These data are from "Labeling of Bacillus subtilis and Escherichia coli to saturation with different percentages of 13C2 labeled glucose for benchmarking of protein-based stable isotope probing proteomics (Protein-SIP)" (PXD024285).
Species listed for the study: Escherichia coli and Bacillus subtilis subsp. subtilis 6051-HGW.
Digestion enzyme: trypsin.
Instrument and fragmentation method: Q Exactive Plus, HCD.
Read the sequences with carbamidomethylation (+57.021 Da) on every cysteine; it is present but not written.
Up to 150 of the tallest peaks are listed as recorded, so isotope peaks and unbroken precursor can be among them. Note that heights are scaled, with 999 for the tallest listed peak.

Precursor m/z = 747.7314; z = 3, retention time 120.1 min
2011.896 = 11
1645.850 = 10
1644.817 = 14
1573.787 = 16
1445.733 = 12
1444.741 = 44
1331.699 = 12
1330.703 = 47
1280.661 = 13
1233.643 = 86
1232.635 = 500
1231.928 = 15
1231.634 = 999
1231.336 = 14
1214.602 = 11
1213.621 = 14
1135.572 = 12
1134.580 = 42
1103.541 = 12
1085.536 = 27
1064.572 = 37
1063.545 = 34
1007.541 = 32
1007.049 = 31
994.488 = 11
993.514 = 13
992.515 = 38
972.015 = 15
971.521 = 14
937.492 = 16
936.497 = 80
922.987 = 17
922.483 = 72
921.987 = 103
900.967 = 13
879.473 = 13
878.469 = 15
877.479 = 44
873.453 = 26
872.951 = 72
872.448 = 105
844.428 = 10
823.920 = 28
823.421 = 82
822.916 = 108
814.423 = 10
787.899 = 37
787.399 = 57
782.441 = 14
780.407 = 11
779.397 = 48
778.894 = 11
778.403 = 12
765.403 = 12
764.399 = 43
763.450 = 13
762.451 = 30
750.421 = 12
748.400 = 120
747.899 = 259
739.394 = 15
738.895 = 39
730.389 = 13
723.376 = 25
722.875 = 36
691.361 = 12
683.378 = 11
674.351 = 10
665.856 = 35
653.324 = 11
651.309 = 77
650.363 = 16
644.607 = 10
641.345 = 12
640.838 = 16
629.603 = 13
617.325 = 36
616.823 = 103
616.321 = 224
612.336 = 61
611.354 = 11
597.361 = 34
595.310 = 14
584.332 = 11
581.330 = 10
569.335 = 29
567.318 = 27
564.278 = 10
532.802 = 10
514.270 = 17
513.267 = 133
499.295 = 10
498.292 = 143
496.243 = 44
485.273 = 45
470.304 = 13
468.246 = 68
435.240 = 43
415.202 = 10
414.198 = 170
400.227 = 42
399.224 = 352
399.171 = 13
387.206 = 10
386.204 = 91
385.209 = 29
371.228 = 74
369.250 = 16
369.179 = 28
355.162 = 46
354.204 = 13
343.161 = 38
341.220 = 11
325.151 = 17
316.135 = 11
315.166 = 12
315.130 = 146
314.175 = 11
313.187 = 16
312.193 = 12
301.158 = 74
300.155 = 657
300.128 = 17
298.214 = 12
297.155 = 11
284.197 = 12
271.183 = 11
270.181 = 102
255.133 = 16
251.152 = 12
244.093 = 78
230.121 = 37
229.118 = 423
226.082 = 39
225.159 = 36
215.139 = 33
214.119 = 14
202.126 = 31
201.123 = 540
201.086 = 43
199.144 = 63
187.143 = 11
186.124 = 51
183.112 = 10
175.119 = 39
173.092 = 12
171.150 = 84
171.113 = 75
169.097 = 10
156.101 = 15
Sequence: DIAVVVAENVPAADILSECKK (near certain, 99%)
Elemental formula: C97H165N25O33S; Monoisotopic mass: 2240.1722 Da; Error: +0.1 ppm; Cleavages seen: 17 of 20; Source protein: Phenylalanine--tRNA ligase beta subunit (pheT, Q8XE32); Protein positions: 709-729; Order taken from the database: D1-I2, C19-K21
Assignments:
* 1231.634 = y11
* 300.155 = b3
* 201.123 = a2
* 1232.635 = y11+i
* 229.118 = b2
* 399.224 = b4
* 616.321 = y11²⁺
* 414.198 = internal VAEN
* 315.130 = internal AEN
* 498.292 = b5
* 822.916 = y15²⁺
* 872.448 = y16²⁺
* 616.823 = y11²⁺+i
* 921.987 = y17²⁺
* 270.181 = internal AVV
* 1233.643 = y11+2i
* 171.150 = internal VV-CO
* 823.421 = y15²⁺+i
* 244.093 = internal EN
* 651.309 = y5
* 171.113 = internal AV
* 301.158 = b3+i
* 371.228 = a4
* 872.951 = y16²⁺+i
* 922.483 = y17²⁺+i
* 468.246 = internal PAADI
* 199.144 = internal VV
* 787.399 = y14²⁺
* 186.124 = internal NV-CO
* 1330.703 = y12
* 355.162 = internal PAAD
* 877.479 = y7
* 1444.741 = y13
* 764.399 = y6
* 201.086 = internal AE
* 435.240 = y3
* 1134.580 = y10
* 400.227 = b4+i
* 226.082 = internal EN-H2O
* 992.515 = y8
* 343.161 = internal ENV
* 787.899 = y14²⁺+i
* 230.121 = b2+i
* 722.875 = y13²⁺
* 617.325 = y11²⁺+2i
* 665.856 = y12²⁺
* 597.361 = b6
* 1063.545 = y9
* 202.126 = a2+i
* 823.920 = y15²⁺+2i
* 873.453 = y16²⁺+2i
* 723.376 = y13²⁺+i
* 922.987 = y17²⁺+2i
* 325.151 = internal ENV-H2O
* 369.250 = internal AVVV
* 1573.787 = y14
* 972.015 = y18²⁺+i
* 214.119 = internal NV
* 1644.817 = y15
* 1213.621 = y11-H2O
* 971.521 = y18²⁺
* 993.514 = y8+i
* 1445.733 = y13+i
* 765.403 = y6+i
* 1331.699 = y12+i
* 284.197 = internal IAV
* 173.092 = internal AE-CO
* 298.214 = internal VVV
* 1214.602 = y11-NH3
* 316.135 = internal AEN+i
* 271.183 = internal AVV+i
* 564.278 = y4
* 499.295 = b5+i
* 581.330 = internal PAADIL
* 169.097 = internal PA
* 415.202 = internal VAEN+i